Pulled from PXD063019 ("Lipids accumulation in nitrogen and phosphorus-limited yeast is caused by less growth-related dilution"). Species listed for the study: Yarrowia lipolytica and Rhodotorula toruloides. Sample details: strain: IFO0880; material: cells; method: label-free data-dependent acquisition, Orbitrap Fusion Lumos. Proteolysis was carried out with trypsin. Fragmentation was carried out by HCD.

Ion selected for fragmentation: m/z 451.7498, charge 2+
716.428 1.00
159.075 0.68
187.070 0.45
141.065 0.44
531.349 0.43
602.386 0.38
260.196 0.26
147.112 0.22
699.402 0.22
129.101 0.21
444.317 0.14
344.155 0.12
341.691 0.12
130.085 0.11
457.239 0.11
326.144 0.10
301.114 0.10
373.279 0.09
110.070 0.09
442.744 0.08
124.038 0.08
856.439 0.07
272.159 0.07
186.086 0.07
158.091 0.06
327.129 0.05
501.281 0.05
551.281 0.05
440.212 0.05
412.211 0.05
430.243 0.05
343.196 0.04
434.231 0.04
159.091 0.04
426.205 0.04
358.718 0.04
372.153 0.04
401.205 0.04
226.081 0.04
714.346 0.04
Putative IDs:
1. GENASAILK [99%]
Formula: C38H67N11O14; Monoisotopic mass: 901.4869 Da; Cleavages seen: 7 of 8; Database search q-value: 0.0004
Fragment matches: y1 = 147.112, y2 = 260.196, y3 = 373.279, y4 = 444.317, y5 = 531.349, y6 = 602.386, y7 = 716.428, y7++ = 358.718, b2 = 187.070, b3 = 301.114, b4 = 372.153, y1-H2O = 129.101, y1-NH3 = 130.085, y7-NH3 = 699.402, a2 = 159.075, a4 = 344.155, p-H2O++ = 442.744, internal NA-CO = 158.091, internal NA = 186.086, internal SAI = 272.159, internal ASAI = 343.196